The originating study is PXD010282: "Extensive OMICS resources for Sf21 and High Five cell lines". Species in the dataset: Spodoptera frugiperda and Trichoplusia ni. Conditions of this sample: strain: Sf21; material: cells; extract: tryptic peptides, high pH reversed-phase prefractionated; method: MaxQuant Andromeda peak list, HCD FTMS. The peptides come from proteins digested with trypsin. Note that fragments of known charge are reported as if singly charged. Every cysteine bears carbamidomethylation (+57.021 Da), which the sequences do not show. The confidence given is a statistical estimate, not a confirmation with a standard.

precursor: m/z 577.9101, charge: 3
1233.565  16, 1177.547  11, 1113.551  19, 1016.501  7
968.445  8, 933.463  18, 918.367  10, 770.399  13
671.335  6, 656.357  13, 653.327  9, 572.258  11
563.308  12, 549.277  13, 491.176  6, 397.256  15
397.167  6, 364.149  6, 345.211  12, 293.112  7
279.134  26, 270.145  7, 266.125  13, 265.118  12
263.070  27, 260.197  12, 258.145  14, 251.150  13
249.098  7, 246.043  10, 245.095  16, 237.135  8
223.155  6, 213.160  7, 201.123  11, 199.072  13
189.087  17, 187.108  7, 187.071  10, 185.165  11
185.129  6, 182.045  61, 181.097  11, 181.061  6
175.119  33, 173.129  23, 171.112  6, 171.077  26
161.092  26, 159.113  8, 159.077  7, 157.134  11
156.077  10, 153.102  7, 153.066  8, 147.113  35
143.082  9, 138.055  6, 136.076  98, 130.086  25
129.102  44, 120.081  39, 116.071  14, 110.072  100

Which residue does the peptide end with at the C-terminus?
Residue: lysine (K).

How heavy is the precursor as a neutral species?
It is 1730.708 Da, since (m/z − 1.00728) × 3 gives that value.

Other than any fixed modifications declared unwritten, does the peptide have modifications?
Yes, this peptide has oxidation on M2 and oxidation on M6.

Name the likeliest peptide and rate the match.
DM[+15.9949]YEPM[+15.9949]YNMQHLK
Probability: 99%

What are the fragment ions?
immonium H (110.072); y1-H2O (129.102); y1-NH3 (130.086); immonium Y (136.076); y1 (147.113); b2-CH4SO (199.072); y2 (260.197); b2 (263.070); MQH internal (397.167); y3 (397.256); b4-CH4SO (491.176); y5 (656.357); y6 (770.399); y7 (933.463); y8-CH4SO (1016.501); y9-CH4SO (1113.551); y9 (1177.547)

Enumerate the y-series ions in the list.
y1, y2, y3, y5, y6, y7 and y9.

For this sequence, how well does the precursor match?
The theoretical value, m/z 577.9107, yields a relative error of -1.0 ppm.

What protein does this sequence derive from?
BRCA1-associated RING domain protein 1-like (LOC118278879, A0A9R0ES10, Spodoptera frugiperda), residues 487 to 499 (not unique: other genes encoding it, 1).